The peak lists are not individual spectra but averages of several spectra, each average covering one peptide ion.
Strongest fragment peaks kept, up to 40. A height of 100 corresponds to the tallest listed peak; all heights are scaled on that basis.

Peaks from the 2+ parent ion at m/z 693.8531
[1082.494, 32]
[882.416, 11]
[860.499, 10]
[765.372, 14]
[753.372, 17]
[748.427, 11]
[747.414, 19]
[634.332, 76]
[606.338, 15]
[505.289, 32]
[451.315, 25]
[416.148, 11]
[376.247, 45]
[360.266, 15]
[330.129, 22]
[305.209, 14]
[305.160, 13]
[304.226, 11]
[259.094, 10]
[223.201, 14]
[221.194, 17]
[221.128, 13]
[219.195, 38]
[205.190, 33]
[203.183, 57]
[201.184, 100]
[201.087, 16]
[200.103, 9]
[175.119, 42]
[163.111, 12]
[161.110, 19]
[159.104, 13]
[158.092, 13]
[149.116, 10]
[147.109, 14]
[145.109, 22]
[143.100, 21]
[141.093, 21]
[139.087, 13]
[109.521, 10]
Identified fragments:
* 634.332 = b3
* 376.247 = b1
* 175.119 = y1
* 505.289 = b2
* 753.372 = y6
* 606.338 = a3
* 305.209 = cleaved tag
* 765.372 = b4
* 158.092 = y1-NH3
* 305.160 = y2-NH3
* 882.416 = y7
Call: (itraq8)-AEEMAQTFR, 99%
Calculated monoisotopic mass: 1385.6916 Da; Intensity explained: 32%; Cleavages seen: 5 of 8; Source protein: Small ribosomal subunit protein bS1c (RPS1, Q93VC7); Residues: 352-360; Organism: Arabidopsis thaliana; Stretches of unproven order: A5-F8

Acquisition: Sample origin: Arabidopsis thaliana. Dissociation method: HCD.